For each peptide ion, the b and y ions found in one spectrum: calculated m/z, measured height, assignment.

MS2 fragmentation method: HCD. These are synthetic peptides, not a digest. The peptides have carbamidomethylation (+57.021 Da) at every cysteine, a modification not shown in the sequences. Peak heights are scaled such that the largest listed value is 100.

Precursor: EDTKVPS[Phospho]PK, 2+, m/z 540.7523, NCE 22
508.217 (100) [y4+]
418.717 (90) [y7++]
244.166 (84) [y2+]
573.288 (62) [b5+]
607.285 (23) [y5+]
836.428 (18) [y7+]
474.219 (17) [b4+]
245.077 (16) [b2+]
837.339 (13) [b7+]
735.380 (10) [y6+]
346.124 (9) [b3+]
147.113 (7) [y1+]

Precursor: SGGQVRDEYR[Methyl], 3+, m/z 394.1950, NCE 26
547.273 (100) [y9++]
518.762 (60) [y8++]
426.222 (9) [y6++]
490.251 (9) [y7++]
352.198 (8) [y2+]
145.061 (7) [b2+]
376.688 (4) [y5++]
481.241 (3) [y3+]
189.135 (2) [y1+]
596.267 (2) [y4+]

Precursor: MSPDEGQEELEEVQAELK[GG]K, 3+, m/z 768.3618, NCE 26
1043.003 (100) [y17++]
702.414 (45) [y5+]
830.473 (44) [y6+]
219.080 (25) [b2+]
631.377 (20) [y4+]
1086.519 (20) [y18++]
929.541 (16) [y7+]
502.335 (13) [y3+]
1058.584 (13) [y8+]
1187.627 (11) [y9+]
389.251 (10) [y2+]
872.442 (9) [y14++]
994.476 (9) [y16++]
1003.367 (9) [b9+]
147.113 (8) [y1+]
936.963 (8) [y15++]
465.274 (7) [y7++]
1374.537 (7) [b12+]
415.740 (6) [y6++]
560.202 (5) [b5+]
1116.451 (5) [b10+]
1300.711 (5) [y10+]
650.859 (4) [y10++]
745.282 (4) [b7+]
1245.494 (4) [b11+]
529.796 (3) [y8++]
594.317 (3) [y9++]
715.380 (3) [y11++]
874.325 (3) [b8+]
779.902 (2) [y12++]
843.931 (2) [y13++]
1429.753 (2) [y11+]
1473.605 (2) [b13+]
351.711 (1) [y5++]
1558.796 (1) [y12+]

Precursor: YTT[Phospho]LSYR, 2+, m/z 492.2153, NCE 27
425.214 (100) [y3+]
538.298 (67) [y4+]
265.118 (52) [b2+]
820.360 (30) [y6+]
175.119 (26) [y1+]
338.182 (21) [y2+]
446.132 (21) [b3+]
719.312 (18) [y5+]
410.684 (16) [y6++]
269.653 (7) [y4++]

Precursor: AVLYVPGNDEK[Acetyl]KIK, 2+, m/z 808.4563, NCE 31
1070.584 (100) [y9+]
284.197 (37) [b3+]
535.796 (22) [y9++]
447.260 (20) [b4+]
171.113 (14) [b2+]
1169.652 (11) [y10+]
1332.716 (6) [y11+]
558.397 (5) [y4+]
585.330 (5) [y10++]
687.440 (3) [y5+]
973.531 (3) [y8+]
147.113 (2) [y1+]
546.329 (2) [b5+]

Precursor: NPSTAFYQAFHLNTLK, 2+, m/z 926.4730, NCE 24
869.452 (100) [y15++]
1234.658 (76) [y10+]
1381.726 (73) [y11+]
820.925 (56) [y14++]
1071.595 (44) [y9+]
1452.763 (43) [y12+]
943.536 (34) [y8+]
618.288 (33) [b6+]
872.499 (32) [y7+]
1553.811 (29) [y13+]
212.103 (26) [b2+]
725.430 (25) [y6+]
777.409 (25) [y13++]
475.287 (24) [y4+]
588.372 (21) [y5+]
471.220 (20) [b5+]
781.352 (15) [b7+]
1264.575 (13) [b11+]
1640.843 (13) [y14+]
147.113 (12) [y1+]
796.878 (12) [b14++]
1377.659 (12) [b12+]
853.420 (11) [b15++]
980.447 (10) [b9+]
299.135 (9) [b3+]
361.245 (9) [y3+]
400.183 (9) [b4+]
1705.833 (8) [b15+]
1127.516 (7) [b10+]
260.197 (6) [y2+]

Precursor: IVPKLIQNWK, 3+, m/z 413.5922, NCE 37
801.462 (100) [y6+]
688.378 (74) [y5+]
447.235 (73) [y3+]
333.192 (66) [y2+]
575.294 (49) [y4+]
147.113 (39) [y1+]
213.160 (35) [b2+]
929.557 (35) [y7+]
465.282 (20) [y7++]
513.808 (16) [y8++]
438.307 (4) [b4+]
563.343 (4) [y9++]
1026.609 (2) [y8+]

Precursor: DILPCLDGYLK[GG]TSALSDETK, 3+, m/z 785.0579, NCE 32
229.118 (100) [b2+]
1006.486 (78) [y17++]
951.463 (69) [y9+]
850.415 (49) [y8+]
579.262 (28) [y5+]
763.383 (27) [y7+]
1193.601 (24) [y10+]
692.346 (23) [y6+]
248.160 (15) [y2+]
1306.685 (15) [y11+]
1063.028 (13) [y18++]
342.202 (12) [b3+]
1526.770 (12) [y13+]
597.304 (10) [y10++]
1641.797 (10) [y14+]
492.230 (9) [y4+]
957.959 (8) [y16++]
147.113 (7) [y1+]
377.203 (7) [y3+]
1469.748 (6) [y12+]
1754.881 (5) [y15+]
599.286 (4) [b5+]
653.846 (4) [y11++]
877.944 (4) [y15++]
1047.482 (3) [b9+]
821.402 (2) [y14++]

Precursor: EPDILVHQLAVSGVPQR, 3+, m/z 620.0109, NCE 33
643.352 (100) [y6+]
400.230 (56) [y3+]
742.421 (49) [y7+]
556.320 (42) [y5+]
813.458 (30) [y8+]
596.333 (14) [y11++]
926.542 (12) [y9+]
175.119 (11) [y1+]
200.619 (9) [y3++]
1054.600 (9) [y10+]
499.299 (8) [y4+]
702.410 (6) [y13++]
645.867 (4) [y12++]
816.465 (4) [y15++]
804.425 (3) [b7+]
227.103 (2) [b2+]
558.806 (2) [b10++]
758.952 (2) [y14++]
1191.659 (2) [y11+]
303.178 (1) [y2+]
527.804 (1) [y10++]
568.298 (1) [b5+]
1116.605 (1) [b10+]

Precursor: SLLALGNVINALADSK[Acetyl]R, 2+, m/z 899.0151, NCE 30
1029.569 (100) [y9+]
1299.702 (93) [y12+]
314.207 (85) [b3+]
385.245 (78) [b4+]
916.485 (71) [y8+]
201.123 (49) [b2+]
432.257 (44) [y3+]
618.321 (42) [y5+]
731.405 (31) [y6+]
547.283 (28) [y4+]
802.442 (27) [y7+]
1412.786 (27) [y13+]
1242.680 (25) [y11+]
1128.637 (24) [y10+]
768.461 (22) [b8+]
498.329 (14) [b5+]
1483.823 (13) [y14+]
175.119 (11) [y1+]
345.224 (6) [y2+]
555.350 (6) [b6+]
669.393 (6) [b7+]
1066.625 (5) [b11+]
706.896 (3) [y13++]
742.415 (2) [y14++]
798.957 (2) [y15++]
881.545 (2) [b9+]
1596.907 (2) [y15+]